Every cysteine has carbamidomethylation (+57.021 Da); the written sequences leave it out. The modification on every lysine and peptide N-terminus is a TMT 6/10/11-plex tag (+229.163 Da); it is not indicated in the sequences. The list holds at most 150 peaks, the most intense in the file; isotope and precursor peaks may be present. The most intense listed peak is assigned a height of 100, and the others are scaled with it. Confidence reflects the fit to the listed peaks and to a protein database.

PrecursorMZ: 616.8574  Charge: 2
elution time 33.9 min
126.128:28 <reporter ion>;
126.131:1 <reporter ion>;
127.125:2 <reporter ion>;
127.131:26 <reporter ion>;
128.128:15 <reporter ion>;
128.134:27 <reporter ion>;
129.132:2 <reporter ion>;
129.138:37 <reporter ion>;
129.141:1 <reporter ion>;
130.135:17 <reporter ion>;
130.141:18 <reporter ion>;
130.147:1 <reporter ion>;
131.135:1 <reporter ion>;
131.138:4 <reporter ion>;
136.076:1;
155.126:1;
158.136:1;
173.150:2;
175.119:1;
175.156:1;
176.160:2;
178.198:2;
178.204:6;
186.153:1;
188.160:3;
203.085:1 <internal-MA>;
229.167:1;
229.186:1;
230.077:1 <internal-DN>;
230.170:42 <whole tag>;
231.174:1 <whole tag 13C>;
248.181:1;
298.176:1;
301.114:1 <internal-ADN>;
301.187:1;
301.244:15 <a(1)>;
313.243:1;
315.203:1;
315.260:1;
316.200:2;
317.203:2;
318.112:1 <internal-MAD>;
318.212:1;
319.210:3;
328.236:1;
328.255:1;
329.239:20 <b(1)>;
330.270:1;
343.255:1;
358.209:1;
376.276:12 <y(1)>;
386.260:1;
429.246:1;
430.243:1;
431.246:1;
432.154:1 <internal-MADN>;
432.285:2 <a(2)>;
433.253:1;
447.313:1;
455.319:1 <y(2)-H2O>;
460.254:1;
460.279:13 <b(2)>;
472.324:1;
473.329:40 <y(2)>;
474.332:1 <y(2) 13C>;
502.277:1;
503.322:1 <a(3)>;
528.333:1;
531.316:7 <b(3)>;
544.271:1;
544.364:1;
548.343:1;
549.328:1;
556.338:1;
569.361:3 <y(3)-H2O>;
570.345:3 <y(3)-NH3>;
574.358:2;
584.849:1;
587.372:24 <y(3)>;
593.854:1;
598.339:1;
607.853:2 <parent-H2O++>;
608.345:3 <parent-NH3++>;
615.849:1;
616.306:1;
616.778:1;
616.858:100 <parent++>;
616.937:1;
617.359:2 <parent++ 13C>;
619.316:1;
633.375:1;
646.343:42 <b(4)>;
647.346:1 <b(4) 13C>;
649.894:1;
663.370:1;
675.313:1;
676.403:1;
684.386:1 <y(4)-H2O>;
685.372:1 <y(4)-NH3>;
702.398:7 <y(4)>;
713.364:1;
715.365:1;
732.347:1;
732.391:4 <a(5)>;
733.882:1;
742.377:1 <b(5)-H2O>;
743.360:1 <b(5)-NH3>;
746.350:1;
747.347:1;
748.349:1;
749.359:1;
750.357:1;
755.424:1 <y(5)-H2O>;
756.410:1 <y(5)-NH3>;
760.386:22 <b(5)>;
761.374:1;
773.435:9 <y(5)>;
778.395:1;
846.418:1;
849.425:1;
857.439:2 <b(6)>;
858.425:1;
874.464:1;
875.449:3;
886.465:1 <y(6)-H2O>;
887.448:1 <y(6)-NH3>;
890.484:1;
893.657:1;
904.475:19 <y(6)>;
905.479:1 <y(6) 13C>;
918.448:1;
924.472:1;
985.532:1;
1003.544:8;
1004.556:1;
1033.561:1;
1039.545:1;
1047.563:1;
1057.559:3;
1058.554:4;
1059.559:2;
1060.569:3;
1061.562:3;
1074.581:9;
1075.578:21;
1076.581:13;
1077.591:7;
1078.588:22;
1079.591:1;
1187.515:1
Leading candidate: VMADNPK, probability 99%
Modified residues: only the fixed ones; Elemental formula: C48[13C]8H95N11[15N]2O15S; Mass error: +0.2 ppm; Share of listed intensity explained: 79%; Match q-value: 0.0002; Species: Mus musculus; Neutral mass: 1231.700 Da

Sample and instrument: The sample analysed here came from Mus musculus. The proteins had been digested by trypsin. The fragmentation method was HCD, and the measurements were made on Orbitrap Fusion Lumos.